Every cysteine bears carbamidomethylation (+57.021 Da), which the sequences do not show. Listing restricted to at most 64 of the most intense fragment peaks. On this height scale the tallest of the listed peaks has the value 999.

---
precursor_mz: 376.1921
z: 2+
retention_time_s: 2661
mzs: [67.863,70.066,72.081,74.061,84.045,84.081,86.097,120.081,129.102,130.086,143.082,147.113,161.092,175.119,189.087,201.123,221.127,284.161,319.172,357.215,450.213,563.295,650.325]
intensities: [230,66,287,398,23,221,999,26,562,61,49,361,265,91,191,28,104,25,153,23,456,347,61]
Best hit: TSIMSGR
Match probability: 99%
Formula: C29H54N10O11S
Explained intensity: 60%
From protein: Cbb3-type cytochrome c oxidase subunit (ccoP-I, Q88F46)
Position in protein: 176-182
Measured neutral mass: 750.370 Da
Labelled peaks:
- a1, 74.061
- imm(L/I), 86.097
- a2, 161.092
- y1, 175.119
- b2, 189.087
- internal-SI, 201.123
- b3-18, 284.161
- y3, 319.172
- y4, 450.213
- y5, 563.295
- y6, 650.325

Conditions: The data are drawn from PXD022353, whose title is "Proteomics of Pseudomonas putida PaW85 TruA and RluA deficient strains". Derived from Pseudomonas putida KT2440. Conditions of this sample: strain: PaW85 (KT2440 isogenic); material: whole cells; genotype: truA deletion; medium: M9 glucose + casamino acids; time: mid-log phase. The enzyme used for digestion was trypsin. MS instrument: LTQ Orbitrap XL.